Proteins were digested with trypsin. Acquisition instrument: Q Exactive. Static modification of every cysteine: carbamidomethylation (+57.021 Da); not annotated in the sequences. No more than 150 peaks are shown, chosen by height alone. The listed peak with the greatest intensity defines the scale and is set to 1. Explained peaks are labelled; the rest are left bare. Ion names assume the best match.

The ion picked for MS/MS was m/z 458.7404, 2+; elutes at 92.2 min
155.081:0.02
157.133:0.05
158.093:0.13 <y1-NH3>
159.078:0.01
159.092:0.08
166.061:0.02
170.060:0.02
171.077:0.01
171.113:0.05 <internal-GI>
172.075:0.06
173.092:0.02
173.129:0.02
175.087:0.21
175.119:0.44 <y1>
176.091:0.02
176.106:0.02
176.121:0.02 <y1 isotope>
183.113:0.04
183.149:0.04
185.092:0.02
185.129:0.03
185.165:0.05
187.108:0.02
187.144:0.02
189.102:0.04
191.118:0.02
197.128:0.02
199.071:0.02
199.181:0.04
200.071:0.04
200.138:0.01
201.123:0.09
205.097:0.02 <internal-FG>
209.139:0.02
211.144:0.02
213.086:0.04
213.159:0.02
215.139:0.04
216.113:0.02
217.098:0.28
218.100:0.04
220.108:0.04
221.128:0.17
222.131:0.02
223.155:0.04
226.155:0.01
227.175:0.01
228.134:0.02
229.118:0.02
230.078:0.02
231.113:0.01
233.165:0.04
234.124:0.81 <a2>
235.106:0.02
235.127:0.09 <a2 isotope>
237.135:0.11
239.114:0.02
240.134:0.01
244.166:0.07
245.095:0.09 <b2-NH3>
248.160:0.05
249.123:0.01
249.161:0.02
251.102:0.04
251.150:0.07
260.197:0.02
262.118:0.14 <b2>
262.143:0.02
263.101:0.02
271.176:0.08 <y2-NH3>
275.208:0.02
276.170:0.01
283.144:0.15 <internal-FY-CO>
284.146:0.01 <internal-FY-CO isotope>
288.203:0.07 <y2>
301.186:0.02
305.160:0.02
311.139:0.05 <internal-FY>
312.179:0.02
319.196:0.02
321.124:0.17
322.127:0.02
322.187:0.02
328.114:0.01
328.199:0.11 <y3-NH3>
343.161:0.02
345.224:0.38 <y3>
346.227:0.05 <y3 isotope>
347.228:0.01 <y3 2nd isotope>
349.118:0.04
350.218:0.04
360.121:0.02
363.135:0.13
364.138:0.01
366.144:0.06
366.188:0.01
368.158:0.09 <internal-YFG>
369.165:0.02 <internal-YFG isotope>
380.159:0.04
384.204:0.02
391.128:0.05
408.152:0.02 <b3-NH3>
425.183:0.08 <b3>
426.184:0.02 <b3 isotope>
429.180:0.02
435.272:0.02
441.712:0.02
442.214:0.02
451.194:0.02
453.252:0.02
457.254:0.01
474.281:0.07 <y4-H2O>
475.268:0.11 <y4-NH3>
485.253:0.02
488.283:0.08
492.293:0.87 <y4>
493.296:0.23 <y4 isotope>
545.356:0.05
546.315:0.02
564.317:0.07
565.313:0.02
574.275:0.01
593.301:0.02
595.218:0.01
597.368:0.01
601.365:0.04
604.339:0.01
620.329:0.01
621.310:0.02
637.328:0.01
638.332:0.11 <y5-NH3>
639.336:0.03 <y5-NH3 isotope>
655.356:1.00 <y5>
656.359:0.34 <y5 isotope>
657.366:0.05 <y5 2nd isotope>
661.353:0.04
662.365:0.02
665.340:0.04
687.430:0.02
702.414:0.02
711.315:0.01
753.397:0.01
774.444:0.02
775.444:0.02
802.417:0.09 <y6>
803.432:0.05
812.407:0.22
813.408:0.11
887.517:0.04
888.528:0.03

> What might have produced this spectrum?
NFYFGIR
Probability: 99%

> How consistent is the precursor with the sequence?
Error in ppm: +6.5 (calculated m/z 458.7374).

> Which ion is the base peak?
Peak m/z 655.356 -> y5: the last 5 residues (YFGIR), charge 1+.

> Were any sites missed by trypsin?
It has none.